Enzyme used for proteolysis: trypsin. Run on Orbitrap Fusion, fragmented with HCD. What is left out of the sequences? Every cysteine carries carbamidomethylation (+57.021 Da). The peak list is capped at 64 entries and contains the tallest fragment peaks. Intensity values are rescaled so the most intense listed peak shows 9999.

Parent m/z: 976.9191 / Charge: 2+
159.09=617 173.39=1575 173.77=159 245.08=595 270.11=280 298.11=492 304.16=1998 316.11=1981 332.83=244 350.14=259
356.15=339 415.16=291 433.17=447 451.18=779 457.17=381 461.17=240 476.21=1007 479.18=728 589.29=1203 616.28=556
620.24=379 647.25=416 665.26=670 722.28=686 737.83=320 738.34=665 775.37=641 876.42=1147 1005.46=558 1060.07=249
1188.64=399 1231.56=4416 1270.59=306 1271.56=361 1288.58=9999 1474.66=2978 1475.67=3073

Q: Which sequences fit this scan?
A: EDAYWGPEETWLGDER 99%

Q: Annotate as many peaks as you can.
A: 1288.58 (y11+); 1231.56 (y10+); 1475.67 (y12+ 13C); 1474.66 (y12+); 304.16 (y2+); 316.11 (b3+); 589.29 (y5+); 876.42 (y7+); 476.21 (y4+); 451.18 (a4+); 479.18 (b4+); 722.28 (b6+); 665.26 (b5+); 775.37 (y6+); 159.09 (W immonium); 245.08 (b2+); 1005.46 (y8+); 616.28 (y10++); 298.11 (b3-H2O+); 647.25 (b5-H2O+); 1271.56 (y11-NH3+); 356.15 (int. PEE); 737.83 (y12++); 350.14 (int. DAY); 461.17 (b4-H2O+)

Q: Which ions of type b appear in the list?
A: b2, b3, b4, b5 and b6.

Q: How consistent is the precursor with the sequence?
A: The m/z should be 976.9185 in theory, so the error is +0.6 ppm.

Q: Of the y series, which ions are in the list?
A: y2, y4, y5, y6, y7, y8, y10, y11 and y12.

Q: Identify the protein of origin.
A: Catalase-peroxidase (katG, A0A0D8FQQ1), residues 184 to 199.